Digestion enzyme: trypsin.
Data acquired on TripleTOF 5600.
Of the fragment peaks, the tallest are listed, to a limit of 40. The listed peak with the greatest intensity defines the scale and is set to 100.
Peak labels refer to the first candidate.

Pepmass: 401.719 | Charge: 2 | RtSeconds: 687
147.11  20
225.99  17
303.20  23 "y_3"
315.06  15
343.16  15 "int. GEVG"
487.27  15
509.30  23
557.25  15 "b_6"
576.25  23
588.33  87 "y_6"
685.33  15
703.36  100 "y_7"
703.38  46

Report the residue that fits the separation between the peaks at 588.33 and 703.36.
The separation is 115.03, consistent with aspartate (D) at residue mass 115.03.

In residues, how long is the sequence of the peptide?
Its length is 8 residues.

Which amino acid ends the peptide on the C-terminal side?
K = lysine.

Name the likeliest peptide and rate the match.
{"VDGEVGVK": "99%"}

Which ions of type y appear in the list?
y3, y6 and y7.

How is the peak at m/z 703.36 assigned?
It is y_7 at m/z 703.36: the last 7 residues (DGEVGVK), charge 1+.